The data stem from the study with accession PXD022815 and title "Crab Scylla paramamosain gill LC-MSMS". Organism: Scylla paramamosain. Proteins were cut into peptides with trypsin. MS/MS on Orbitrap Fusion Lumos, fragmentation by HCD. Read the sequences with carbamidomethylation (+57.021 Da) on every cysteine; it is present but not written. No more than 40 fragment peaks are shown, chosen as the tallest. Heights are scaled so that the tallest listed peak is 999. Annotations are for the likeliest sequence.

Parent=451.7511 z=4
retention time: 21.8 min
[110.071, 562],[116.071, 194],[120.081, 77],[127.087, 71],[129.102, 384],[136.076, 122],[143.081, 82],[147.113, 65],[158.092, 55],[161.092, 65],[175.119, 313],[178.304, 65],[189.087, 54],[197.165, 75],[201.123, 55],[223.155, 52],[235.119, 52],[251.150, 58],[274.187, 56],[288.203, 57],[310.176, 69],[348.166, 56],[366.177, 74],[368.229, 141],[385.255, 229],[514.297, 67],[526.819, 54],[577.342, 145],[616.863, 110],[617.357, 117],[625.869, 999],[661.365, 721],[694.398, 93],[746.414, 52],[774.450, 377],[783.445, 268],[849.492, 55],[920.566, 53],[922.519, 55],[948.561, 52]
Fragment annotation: y1 at 175.119, y7 at 783.445, y9²⁺ at 526.819, y10²⁺ at 577.342, y11²⁺ at 625.869, y12²⁺ at 694.398, b2 at 189.087, y1-NH3 at 158.092, y8-NH3 at 922.519, y11-H2O²⁺ at 616.863, y11-NH3²⁺ at 617.357, a2 at 161.092, internal LH-CO at 223.155, internal HP at 235.119, internal LH at 251.150, internal DLH at 366.177, Imm-H at 110.071
Candidates, best first:
1. STDLHPTIRPVNAVQR: 90%
Molecular formula: C77H130N26O24; Mass error: +0.1 ppm; Matched intensity: 50%; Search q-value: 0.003; Source protein: NADH dehydrogenase [ubiquinone] iron-sulfur protein 3, mitochondrial (O3P69_004126, A0AAW0UHQ7); Residues: 31-46; Species: Scylla paramamosain; Peptide ends: one end was not made by the enzyme; Order not shown by the fragments: S1-T2, D3-L4, I8-R9, P10-Q15